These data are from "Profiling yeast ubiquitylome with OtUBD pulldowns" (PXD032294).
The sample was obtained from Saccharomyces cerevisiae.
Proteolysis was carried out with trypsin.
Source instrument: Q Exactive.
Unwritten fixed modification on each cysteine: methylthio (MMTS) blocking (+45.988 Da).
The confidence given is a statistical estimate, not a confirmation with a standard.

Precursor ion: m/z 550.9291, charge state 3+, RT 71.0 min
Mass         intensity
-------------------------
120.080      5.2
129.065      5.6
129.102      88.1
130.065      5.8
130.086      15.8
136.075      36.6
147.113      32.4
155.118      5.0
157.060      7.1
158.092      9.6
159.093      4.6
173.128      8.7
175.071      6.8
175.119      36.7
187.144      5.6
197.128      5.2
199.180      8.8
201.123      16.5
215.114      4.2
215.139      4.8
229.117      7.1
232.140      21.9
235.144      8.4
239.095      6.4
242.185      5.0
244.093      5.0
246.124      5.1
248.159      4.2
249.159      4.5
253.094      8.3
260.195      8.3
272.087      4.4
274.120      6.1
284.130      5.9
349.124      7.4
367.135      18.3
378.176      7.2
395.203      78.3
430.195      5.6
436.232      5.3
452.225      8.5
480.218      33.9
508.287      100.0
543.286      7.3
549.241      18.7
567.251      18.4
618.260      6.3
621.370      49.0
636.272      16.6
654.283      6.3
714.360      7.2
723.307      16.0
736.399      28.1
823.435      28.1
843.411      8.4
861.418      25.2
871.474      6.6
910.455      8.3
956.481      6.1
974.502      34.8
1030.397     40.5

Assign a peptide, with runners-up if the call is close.
HDNLSSSSSDIIYGR
Posterior probability: 99%
Runners-up: n/a

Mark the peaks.
y4 508.287
y3 395.203
y5 621.370
b10 1030.397
y1 175.119
imm Y 136.075
b4 480.218
y7 823.435
y6 736.399
y2 232.140
b5-H2O 549.241
b5 567.251
b3 367.135
b6-H2O 636.272
int LS 201.123
b7-H2O 723.307
y1-NH3 158.092
int LS-CO 173.128
a4 452.225
y8 910.455
b2 253.094
b3-H2O 349.124
y3-NH3 378.176
int DI 229.117
int SS-H2O 157.060
int SS 175.071
b6 654.283
b5++ 284.130
int DNLS 430.195
y2-NH3 215.114

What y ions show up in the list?
y1, y2, y3, y4, y5, y6, y7 and y8.

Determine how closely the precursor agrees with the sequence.
The deviation from the calculated m/z of 550.9288 is +0.6 ppm.

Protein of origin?
Protein CCC1 (CCC1, P47818), residues 45 to 59.